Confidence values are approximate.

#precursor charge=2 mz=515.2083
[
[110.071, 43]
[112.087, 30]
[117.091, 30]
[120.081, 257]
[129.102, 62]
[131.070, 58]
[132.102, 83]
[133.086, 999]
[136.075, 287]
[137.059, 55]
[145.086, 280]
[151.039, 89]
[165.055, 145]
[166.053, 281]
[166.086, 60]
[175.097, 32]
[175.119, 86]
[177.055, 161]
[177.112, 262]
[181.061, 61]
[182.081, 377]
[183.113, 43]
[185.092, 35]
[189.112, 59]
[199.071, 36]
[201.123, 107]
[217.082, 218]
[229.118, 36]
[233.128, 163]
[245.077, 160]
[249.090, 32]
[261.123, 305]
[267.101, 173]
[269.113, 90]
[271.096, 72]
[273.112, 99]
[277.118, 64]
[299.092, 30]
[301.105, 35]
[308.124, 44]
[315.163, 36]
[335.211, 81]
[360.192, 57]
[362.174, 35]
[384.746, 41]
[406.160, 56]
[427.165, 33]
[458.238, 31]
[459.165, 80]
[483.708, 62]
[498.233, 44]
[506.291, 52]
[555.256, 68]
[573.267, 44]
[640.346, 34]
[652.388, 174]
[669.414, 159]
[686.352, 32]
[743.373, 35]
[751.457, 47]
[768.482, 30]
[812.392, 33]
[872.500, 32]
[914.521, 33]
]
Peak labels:
m/z 120.081: imm. F
m/z 166.053: y1
m/z 217.082: a2
m/z 245.077: b2
m/z 249.090: y2-H2O
m/z 267.101: y2
m/z 362.174: y3-H2O
Possible identities:
* DEFEELTM[+15.9949] [0.90]
Modified residues: oxidation on M8; Elemental formula: C43H64N8O19S; Calculated mass: 1028.4008 Da; Matched intensity: 17%; Cleavages seen: 3 of 7; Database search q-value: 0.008; Protein: Deoxycytidine kinase (DCK, P27707); Position in protein: 66-73; Precursor neutral mass: 1028.402 Da; Order not fixed by the main ion series: D1-E2, F3-L6

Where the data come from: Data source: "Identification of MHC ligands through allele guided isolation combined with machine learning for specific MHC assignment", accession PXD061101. Species: Homo sapiens. Experimental condition: strain: LP-1; material: cell line MHC class I immunopeptides; extract: 20% acetonitrile C18 elution. Protease digestion: not performed. Spectra from Q Exactive, fragmentation method HCD.